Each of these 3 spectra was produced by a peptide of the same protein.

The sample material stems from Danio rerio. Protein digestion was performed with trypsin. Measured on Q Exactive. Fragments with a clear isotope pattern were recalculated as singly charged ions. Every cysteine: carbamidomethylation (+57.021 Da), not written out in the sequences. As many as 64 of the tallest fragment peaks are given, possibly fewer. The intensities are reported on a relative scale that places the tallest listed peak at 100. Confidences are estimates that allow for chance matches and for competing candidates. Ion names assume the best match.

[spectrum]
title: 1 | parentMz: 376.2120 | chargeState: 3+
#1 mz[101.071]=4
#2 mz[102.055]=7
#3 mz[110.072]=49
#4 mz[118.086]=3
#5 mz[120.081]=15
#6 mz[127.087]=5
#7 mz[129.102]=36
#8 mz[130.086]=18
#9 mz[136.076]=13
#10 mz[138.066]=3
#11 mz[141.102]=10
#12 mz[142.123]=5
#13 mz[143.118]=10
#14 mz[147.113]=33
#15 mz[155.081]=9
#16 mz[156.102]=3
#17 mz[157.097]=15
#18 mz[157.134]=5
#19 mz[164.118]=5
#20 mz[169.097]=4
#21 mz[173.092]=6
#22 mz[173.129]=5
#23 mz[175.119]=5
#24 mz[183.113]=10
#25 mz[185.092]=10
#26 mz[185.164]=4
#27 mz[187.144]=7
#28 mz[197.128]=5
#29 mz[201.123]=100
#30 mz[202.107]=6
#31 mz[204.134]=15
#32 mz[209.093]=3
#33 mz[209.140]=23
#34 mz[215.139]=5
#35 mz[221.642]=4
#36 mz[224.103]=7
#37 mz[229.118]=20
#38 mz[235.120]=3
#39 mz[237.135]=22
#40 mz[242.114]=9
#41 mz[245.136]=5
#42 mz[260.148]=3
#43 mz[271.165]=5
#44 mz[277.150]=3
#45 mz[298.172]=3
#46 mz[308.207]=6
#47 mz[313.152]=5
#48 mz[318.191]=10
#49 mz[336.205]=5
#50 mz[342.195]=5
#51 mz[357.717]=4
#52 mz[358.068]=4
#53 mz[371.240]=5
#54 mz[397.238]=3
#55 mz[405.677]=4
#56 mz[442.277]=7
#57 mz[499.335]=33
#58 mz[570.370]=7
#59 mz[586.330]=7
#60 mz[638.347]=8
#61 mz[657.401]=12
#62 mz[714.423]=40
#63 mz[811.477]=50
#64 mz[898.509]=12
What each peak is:
147.113: y1 +K
499.335: y4 +PVR
570.370: y5 +A
657.401: y6 +S
714.423: y7 +G
357.717: y7(2+)
811.477: y8 +P
271.165: y8(3+)
898.509: y9 +S
229.118: b2 +DL
129.102: y1-18
130.086: y1-17
397.238: y8-18(2+)
201.123: a2
127.087: internal-PG-28
141.102: internal-AP-28
155.081: internal-PG
157.097: internal-SP-28
169.097: internal-AP
185.092: internal-SP
197.128: internal-PV
224.103: internal-SPG-18
242.114: internal-SPG
313.152: internal-PGSA
Proposed peptides:
1. DLSPGSAPVRK [99%]

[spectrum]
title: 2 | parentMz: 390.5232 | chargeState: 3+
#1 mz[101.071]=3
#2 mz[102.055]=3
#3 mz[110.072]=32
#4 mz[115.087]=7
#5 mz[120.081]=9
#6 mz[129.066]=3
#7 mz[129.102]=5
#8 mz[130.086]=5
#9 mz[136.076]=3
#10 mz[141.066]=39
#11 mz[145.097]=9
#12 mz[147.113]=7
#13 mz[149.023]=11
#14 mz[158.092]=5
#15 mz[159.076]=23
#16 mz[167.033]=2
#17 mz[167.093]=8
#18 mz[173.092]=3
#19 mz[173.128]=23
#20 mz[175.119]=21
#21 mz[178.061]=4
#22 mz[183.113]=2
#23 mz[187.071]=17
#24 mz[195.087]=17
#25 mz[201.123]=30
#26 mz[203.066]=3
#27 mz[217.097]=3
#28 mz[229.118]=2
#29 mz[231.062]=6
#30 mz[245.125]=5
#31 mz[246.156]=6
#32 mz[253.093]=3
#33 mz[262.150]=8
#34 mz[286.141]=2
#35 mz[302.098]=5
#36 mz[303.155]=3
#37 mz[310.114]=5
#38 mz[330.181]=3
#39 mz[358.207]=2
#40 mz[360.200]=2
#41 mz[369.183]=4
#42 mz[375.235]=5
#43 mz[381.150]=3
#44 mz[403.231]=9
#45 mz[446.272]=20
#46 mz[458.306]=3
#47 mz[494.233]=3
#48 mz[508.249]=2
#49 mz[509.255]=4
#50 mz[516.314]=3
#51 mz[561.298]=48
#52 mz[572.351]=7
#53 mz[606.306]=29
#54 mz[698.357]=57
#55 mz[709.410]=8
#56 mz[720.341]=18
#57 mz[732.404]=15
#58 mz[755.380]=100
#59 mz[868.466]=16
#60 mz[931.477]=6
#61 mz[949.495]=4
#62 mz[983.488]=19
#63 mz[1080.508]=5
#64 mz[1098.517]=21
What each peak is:
175.119: y1 +R
262.150: y2 +S
375.235: y3 +L
446.272: y4 +A
561.298: y5 +D
698.357: y6 +H
755.380: y7 +G
868.466: y8 +I
983.488: y9 +D
1098.517: y10 +D
187.071: b2 +AD
302.098: b3 +D
158.092: y1-17
245.125: y2-17
358.207: y3-17
1080.508: y10-18
159.076: a2
167.093: internal-GH-28
173.128: internal-LS-28
183.113: internal-LS-18
195.087: internal-GH
201.123: internal-LS
203.066: internal-DD-28
229.118: internal-DI
231.062: internal-DD
253.093: internal-HD
286.141: internal-DIG
310.114: internal-GHD
381.150: internal-GHDA
110.072: imm H
Proposed peptides:
1. ADDIGHDALSR [99%]

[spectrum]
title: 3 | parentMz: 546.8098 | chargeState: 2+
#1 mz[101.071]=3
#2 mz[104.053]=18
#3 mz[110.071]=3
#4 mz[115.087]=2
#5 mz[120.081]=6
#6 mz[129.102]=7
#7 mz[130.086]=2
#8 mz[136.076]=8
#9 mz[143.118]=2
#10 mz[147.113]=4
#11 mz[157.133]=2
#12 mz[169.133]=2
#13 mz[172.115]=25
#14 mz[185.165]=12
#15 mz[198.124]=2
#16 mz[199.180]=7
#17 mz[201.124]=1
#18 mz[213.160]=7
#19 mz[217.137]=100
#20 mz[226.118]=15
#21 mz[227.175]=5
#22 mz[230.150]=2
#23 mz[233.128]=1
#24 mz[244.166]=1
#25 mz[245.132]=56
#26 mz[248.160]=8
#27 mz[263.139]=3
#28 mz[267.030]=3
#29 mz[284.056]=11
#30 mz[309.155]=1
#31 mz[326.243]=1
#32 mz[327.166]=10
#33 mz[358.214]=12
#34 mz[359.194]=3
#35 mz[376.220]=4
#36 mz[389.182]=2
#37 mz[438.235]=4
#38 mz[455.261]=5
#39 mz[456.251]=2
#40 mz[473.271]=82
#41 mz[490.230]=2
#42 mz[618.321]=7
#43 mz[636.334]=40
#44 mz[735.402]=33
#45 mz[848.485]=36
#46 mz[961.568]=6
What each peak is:
147.113: y1 +K
248.160: y2 +T
376.220: y3 +Q
473.271: y4 +P
636.334: y5 +Y
735.402: y6 +V
848.485: y7 +I
961.568: y8 +L
245.132: b2 +ML
358.214: b3 +I
129.102: y1-18
130.086: y1-17
230.150: y2-18
359.194: y3-17
455.261: y4-18
618.321: y5-18
217.137: a2
185.165: internal-IV-28
198.124: internal-PQ-28
199.180: internal-LI-28
213.160: internal-IV
226.118: internal-PQ
227.175: internal-LI
263.139: internal-VY
309.155: internal-PQT-18
326.243: internal-LIV
327.166: internal-PQT
389.182: internal-YPQ
490.230: internal-YPQT
101.071: imm Q
104.053: imm M
136.076: imm Y
Proposed peptides:
1. MLIVYPQTK [99%]

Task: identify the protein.
Embryonic alpha globin e1 (hbae1.1, Q7ZT21).

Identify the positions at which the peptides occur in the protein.
ADDIGHDALSR (22-32), MLIVYPQTK (33-41), DLSPGSAPVRK (49-59).

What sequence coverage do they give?
Of 143 residues, they cover 31 (22%).